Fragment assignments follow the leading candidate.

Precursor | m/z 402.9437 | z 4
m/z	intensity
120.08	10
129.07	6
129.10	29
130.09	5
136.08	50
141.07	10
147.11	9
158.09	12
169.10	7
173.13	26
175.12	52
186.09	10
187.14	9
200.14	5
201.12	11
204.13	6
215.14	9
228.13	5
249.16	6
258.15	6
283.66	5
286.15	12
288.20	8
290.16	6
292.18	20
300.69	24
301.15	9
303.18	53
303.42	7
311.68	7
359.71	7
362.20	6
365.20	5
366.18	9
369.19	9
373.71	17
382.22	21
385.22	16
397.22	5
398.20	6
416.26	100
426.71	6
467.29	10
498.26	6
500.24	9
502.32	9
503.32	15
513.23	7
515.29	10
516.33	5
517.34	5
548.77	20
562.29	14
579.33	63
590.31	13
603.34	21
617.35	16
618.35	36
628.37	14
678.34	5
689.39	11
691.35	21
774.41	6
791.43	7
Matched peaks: 175.12 -> y1 +R, 311.68 -> y5^2, 369.19 -> y6^2 +D, 426.71 -> y7^2 +D, 500.24 -> y8^2 +F, 548.77 -> y9^2 +P, 366.18 -> y9^3, 301.15 -> b3 +KGD, 398.20 -> b4 +P, 513.23 -> b5 +D, 158.09 -> y1-NH3, 169.10 -> b2-NH3, 120.08 -> imm. F
Peptide call: KGDPDPFDDRHPGR (0.99)
Mods: none
Formula: C68H101N23O23
Monoisotopic mass: 1607.7441 Da
Bonds covered: 8 of 13
Residues whose order the peaks leave open: K1-D3, R10-G13

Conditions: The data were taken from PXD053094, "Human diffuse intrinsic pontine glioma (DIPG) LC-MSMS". The specimen is from Homo sapiens. Conditions of this sample: material: anti-Flag immunoprecipitate from whole-cell lysate; extract: Flag affinity pull-down, SDS-PAGE gel bands. The digest was prepared with trypsin. Acquisition details: instrument Q Exactive HF, fragmentation HCD.